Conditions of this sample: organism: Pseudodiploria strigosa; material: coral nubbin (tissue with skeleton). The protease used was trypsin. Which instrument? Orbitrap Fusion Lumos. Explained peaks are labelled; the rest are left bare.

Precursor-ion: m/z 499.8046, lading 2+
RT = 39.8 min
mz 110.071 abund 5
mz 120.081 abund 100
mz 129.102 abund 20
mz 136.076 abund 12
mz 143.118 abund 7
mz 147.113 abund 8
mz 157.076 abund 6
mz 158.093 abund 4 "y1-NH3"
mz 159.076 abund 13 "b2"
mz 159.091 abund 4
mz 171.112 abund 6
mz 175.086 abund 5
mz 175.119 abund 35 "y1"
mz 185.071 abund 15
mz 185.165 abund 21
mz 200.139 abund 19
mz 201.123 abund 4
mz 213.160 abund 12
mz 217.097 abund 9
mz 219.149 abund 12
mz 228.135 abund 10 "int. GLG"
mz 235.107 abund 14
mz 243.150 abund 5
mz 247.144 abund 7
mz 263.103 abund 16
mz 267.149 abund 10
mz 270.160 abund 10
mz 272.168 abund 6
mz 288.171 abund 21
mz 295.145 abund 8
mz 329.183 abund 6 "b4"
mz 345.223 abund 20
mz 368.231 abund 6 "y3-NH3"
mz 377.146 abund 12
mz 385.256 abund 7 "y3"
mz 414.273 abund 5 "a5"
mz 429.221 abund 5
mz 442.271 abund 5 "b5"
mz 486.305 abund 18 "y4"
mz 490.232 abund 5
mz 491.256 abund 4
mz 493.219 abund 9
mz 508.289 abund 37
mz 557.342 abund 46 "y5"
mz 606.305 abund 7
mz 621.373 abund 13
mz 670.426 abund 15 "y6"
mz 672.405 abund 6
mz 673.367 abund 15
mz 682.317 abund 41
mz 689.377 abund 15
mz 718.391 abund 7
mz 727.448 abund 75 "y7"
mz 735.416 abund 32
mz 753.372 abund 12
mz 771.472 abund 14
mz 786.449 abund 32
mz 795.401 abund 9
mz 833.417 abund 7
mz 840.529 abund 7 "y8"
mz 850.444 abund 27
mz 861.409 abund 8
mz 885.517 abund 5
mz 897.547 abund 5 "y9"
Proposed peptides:
1. TGLGLATPLR (confidence 99%)
Elemental formula: C44H79N13O13; Precursor error: +2.6 ppm; Share of listed intensity explained: 27%; Bonds covered: 8 of 9; Residues whose order the peaks leave open: P8-L9
Probable second peptide in the scan: FDNLYGIR, charge 2, m/z 499.26; its peaks: 263.103 -> b2; 345.223 -> y3; 377.146 -> b3; 490.232 -> b4; 508.289 -> y4; 621.373 -> y5; 735.416 -> y6; 850.444 -> y7